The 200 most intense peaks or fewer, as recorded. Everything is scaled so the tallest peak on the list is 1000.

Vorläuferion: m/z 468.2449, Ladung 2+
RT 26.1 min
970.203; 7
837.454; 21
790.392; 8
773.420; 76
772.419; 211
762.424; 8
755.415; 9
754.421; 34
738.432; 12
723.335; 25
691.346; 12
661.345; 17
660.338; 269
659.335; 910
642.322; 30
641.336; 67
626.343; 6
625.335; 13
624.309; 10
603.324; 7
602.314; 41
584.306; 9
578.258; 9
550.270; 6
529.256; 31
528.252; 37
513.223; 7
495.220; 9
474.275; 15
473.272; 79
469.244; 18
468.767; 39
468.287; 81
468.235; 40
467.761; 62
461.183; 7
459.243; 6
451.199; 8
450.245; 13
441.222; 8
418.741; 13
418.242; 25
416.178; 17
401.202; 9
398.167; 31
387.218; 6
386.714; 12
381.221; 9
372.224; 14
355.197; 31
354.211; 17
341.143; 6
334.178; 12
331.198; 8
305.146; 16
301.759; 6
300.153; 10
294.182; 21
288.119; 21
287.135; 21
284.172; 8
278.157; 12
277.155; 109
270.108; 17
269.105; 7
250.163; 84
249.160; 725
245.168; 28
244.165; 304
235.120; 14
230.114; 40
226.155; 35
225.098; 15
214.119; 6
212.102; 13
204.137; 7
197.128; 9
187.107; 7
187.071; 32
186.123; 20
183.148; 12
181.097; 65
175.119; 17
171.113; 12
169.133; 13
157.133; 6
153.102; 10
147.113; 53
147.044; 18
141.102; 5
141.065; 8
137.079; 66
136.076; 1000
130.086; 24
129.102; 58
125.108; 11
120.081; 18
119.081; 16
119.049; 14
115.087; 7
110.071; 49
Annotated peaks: 147.113: y1 +K, 244.165: y2 +P, 372.224: y3 +Q, 473.272: y4 +T, 602.314: y5 +E, 659.335: y6 +G, 772.419: y7 +L, 386.714: y7^2, 277.155: b2 +YL, 334.178: b3 +G, 129.102: y1-H2O, 130.086: y1-NH3, 226.155: y2-H2O, 354.211: y3-H2O, 355.197: y3-NH3, 584.306: y5-H2O, 249.160: a2, 459.243: p-H2O^2, 171.113: int(LG), 187.071: int(GE), 212.102: int(TQ-H2O), 230.114: int(TQ), 270.108: int(GET-H2O), 288.119: int(GET), 300.153: int(LGE), 401.202: int(LGET), 416.178: int(GETQ), 136.076: imm(Y), 137.079: imm(Y) M+1, 245.168: y2 M+1, 250.163: a2 M+1, 278.157: b2 M+1, 387.218: y7^2 M+1, 474.275: y4 M+1, 660.338: y6 M+1, 661.345: y6 M+2, 773.420: y7 M+1
Best candidate: YLGETQPK 99%
Backbone bonds with an ion: 7 of 7
Species: Rattus norvegicus
Measured neutral mass: 934.475 Da
Stretches of unproven order: none

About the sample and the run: Source organism: Rattus norvegicus. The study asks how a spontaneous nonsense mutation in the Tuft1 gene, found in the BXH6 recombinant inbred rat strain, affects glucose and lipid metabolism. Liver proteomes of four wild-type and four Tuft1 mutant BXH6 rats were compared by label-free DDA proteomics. Conditions of this sample: strain: BXH6 recombinant inbred; material: liver; genotype: Tuft1 nonsense mutant. Protease used: trypsin. Which instrument and fragmentation? Orbitrap Exploris 480 and HCD.